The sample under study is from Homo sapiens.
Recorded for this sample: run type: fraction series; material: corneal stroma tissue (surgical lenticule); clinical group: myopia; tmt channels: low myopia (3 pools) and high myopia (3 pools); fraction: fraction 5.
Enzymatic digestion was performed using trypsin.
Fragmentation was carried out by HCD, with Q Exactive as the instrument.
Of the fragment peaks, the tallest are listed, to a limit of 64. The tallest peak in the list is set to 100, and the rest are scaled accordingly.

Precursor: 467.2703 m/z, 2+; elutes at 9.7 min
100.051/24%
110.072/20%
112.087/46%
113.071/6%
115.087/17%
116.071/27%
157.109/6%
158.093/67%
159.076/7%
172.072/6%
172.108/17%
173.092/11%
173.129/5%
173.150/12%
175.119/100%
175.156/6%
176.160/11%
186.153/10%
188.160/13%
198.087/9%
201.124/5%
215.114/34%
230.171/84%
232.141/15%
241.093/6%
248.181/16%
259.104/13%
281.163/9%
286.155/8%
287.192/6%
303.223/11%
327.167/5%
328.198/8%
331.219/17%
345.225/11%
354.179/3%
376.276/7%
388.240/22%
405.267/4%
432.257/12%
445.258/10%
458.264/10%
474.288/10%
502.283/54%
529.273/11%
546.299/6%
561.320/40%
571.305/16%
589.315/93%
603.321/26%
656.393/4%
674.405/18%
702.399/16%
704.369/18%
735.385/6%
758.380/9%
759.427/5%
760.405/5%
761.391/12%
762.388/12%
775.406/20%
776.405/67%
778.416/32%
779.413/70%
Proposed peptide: [TMT6plex]-TGNSLGR, 99%
Modified residues: a TMT 6/10/11-plex tag on the N-terminus
Chemical formula: C35[13C]4H69N12[15N]O13
Calculated monoisotopic mass: 932.5242 Da
Precursor error: +1.9 ppm
Explained intensity: 60%
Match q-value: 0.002
Protein: Aquaporin-1 (AQP1, P29972)
Location: 120-126
Protein's organism: Homo sapiens
Peptide ends: one end was not made by the enzyme
Matched peaks: 112.087: immonium R-NH3; 157.109: y1-H2O; 158.093: y1-NH3; 172.072: internal GN; 173.129: internal SL-CO; 175.119: y1; 201.124: internal SL; 215.114: y2-NH3; 230.171: tag ion; 232.141: y2; 241.093: internal GNS-H2O; 259.104: internal GNS; 303.223: a1; 328.198: y3-NH3; 331.219: b1; 345.225: y3; 388.240: b2; 432.257: y4; 458.264: prec-H2O^2+; 474.288: a3; 502.283: b3; 529.273: y5-NH3; 546.299: y5; 561.320: a4; 571.305: b4-H2O; 589.315: b4; 603.321: y6; 674.405: a5; 702.399: b5; 759.427: b6